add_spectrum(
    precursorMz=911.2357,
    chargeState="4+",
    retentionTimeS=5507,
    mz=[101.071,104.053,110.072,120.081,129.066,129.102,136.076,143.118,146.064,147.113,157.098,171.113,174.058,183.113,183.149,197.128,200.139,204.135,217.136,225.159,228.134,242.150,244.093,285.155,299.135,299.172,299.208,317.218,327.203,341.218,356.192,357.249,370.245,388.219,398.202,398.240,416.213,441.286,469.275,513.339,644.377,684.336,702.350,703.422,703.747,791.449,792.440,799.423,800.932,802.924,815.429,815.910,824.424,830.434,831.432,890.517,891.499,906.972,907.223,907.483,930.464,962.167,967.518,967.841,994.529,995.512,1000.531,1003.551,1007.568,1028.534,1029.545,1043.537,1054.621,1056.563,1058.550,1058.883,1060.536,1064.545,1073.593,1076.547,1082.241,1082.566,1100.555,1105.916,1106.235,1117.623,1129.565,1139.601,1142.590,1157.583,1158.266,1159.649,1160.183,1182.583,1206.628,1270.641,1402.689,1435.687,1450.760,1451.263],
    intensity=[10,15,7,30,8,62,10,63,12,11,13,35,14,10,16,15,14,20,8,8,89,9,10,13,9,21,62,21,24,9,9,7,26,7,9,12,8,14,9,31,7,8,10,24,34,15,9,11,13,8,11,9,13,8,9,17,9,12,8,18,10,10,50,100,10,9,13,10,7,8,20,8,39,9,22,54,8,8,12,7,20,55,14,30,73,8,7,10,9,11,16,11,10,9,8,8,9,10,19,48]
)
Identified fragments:
immonium M	104.053
immonium H	110.072
immonium F	120.081
y1-H2O	129.102
a2	143.118
y1	147.113
b2	171.113
a3	200.139
y2	204.135
b3	228.134
int. VAA	242.150
int. GVAA	299.172
y3-H2O	299.208
y3	317.218
b4	327.203
int. IGVA	341.218
a5	370.245
b5	398.240
b6	469.275
y5	513.339
y6	644.377
y7	791.449
y8	890.517
y25+++	967.518
y26+++	1000.531
y27+++	1029.545
b21-H2O++	1056.563
y28+++	1058.550
y28+++ iso1	1058.883
y29+++	1082.241
y30+++	1105.916
y25++	1450.760
y25++ iso1	1451.263
Candidates:
#1 GIGVAASSVPMNFKDLIETKAEEHNIVFMPVIGK, probability 99%
Mods: none
Theoretical neutral mass: 3640.8997 Da
Mass error: +3.8 ppm
Intensity explained: 49%
From protein: Tuftelin-interacting protein 11 (TFIP11, Q9UBB9)
Position in protein: 761-794
Neutral mass: 3640.914 Da

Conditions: Source organism: Homo sapiens. Triplex SILAC-labelled cells treated with DMSO or lenalidomide; lysates digested, either anti-K-ε-GG (diGly) peptide enrichment or whole proteome; basic reversed-phase fractionation; LC-MS/MS on Q Exactive. Experimental condition: extract: whole proteome; method: triplex SILAC (light/medium/heavy), basic reversed-phase fractionation, Q Exactive; silac mix: light DMSO, medium lenalidomide 1 uM, heavy lenalidomide 10 uM; fraction: 06. The sample was digested using trypsin. Ions fragmented via HCD.